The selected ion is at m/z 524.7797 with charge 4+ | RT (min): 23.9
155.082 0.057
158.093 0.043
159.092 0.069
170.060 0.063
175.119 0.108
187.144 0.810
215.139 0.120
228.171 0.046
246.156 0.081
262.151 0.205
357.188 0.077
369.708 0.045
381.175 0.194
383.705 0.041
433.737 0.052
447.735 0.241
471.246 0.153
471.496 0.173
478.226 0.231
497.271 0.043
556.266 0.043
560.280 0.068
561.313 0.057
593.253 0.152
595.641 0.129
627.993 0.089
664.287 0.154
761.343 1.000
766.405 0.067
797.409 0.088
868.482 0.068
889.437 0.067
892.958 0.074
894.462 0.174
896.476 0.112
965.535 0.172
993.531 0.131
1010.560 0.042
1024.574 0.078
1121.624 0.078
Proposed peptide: TLPGMNRPIQVKPADSESR
Confidence: high, 99%
Could also be: -
PTMs: none
Elemental formula: C88H150N28O29S
Calculated monoisotopic mass: 2095.0844 Da
Explained intensity: 68%
Bond coverage: 9 of 18
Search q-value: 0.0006
Assigned peaks:
155.082,int(PG)
158.093,y1-NH3
175.119,y1
187.144,a2
215.139,b2
228.171,int(VK)
262.151,y2
381.175,y7²⁺
471.246,y17⁴⁺
471.496,y17⁴⁺+i
478.226,y4
556.266,int(PGMNR)
593.253,y5
595.641,y16³⁺
627.993,y17³⁺
664.287,y6
761.343,y7
889.437,y8
892.958,y16²⁺

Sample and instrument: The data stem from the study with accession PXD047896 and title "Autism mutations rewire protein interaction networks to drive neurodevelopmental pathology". This sample is of Homo sapiens origin. Experimental condition: method: Orbitrap Fusion Lumos, label-free. Digestion: trypsin. The method of fragmentation was HCD.